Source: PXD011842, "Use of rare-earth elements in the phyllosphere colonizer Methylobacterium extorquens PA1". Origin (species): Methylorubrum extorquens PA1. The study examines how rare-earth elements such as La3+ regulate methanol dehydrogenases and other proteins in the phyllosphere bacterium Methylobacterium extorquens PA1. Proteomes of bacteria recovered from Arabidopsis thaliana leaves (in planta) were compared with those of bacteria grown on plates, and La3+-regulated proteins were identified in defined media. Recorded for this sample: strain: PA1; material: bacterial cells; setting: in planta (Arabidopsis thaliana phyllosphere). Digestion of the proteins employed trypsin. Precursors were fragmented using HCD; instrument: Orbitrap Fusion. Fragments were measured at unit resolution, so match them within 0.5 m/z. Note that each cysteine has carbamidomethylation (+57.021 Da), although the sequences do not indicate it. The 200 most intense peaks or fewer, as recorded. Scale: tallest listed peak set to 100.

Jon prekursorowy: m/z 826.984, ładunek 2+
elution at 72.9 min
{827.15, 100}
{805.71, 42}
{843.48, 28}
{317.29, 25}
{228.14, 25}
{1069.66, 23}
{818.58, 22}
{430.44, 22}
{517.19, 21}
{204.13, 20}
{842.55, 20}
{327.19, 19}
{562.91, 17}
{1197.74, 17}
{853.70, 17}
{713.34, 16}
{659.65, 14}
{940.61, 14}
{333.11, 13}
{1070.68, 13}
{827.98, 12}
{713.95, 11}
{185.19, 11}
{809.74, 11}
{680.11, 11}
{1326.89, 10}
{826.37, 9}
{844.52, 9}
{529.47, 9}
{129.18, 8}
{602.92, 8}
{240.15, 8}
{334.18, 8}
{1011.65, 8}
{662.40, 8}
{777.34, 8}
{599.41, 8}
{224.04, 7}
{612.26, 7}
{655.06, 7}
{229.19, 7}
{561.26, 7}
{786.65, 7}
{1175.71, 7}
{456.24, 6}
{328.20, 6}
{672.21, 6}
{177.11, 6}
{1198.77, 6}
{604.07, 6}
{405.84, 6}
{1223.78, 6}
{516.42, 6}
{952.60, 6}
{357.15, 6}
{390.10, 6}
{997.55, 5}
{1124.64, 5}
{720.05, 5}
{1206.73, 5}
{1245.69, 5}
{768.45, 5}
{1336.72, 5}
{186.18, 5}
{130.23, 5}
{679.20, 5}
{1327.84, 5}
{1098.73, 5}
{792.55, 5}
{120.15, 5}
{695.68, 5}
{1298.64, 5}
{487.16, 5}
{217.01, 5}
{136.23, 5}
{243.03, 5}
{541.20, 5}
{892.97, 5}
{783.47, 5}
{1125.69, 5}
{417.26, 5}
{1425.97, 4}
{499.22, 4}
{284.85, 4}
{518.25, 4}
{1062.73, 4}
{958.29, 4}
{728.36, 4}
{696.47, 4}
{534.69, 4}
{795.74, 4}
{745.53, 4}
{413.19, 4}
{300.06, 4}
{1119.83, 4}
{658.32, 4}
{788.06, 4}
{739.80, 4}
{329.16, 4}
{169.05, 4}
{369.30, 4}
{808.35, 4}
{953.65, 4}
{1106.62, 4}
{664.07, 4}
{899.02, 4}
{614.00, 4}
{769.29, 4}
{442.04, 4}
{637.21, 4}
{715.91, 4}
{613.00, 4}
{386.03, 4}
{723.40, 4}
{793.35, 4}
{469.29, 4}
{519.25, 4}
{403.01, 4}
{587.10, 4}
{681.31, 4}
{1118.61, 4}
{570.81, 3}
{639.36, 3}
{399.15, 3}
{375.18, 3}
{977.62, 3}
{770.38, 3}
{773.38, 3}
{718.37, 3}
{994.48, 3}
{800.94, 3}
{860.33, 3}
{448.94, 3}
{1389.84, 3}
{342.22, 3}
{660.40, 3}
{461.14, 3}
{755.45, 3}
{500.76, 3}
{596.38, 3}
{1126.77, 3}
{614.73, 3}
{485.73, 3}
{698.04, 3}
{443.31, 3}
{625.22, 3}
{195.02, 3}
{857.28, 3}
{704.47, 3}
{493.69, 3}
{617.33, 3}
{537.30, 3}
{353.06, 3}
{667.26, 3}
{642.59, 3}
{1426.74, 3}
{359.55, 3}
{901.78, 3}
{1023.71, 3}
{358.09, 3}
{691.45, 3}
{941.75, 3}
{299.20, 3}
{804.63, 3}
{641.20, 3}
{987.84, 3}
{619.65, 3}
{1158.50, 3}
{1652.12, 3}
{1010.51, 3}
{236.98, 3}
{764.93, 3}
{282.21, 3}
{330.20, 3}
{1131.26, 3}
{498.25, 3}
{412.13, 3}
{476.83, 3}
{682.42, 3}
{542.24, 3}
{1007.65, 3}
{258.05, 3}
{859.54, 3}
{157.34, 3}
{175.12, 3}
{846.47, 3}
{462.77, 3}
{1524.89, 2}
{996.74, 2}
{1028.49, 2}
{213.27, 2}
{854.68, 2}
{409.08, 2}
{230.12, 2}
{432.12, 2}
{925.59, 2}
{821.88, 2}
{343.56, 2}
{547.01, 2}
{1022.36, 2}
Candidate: (carb)-AIVEKESPNLVILGK
Estimated probability: 65%
Alternatives: other (prob. 35%)
Peak annotations:
* 204.13 = y2+
* 228.14 = b2+
* 317.29 = y3+
* 327.19 = b3+
* 430.44 = y4+
* 456.24 = b4+
* 529.47 = y5+
* 562.91 = b10++
* 599.41 = y11++
* 642.59 = y6+
* 664.07 = y12++
* 713.34 = b6+
* 853.70 = y8+
* 854.68 = y8+ isotope
* 940.61 = y9+
* 941.75 = y9+ isotope
* 994.48 = b9-NH3+
* 1011.65 = b9+
* 1069.66 = y10+
* 1070.68 = y10+ isotope
* 1106.62 = b10-H2O+
* 1124.64 = b10+
* 1125.69 = b10+ isotope
* 1197.74 = y11+
* 1198.77 = y11+ isotope
* 1223.78 = b11+
* 1326.89 = y12+
* 1327.84 = y12+ isotope
* 1336.72 = b12+
* 1425.97 = y13+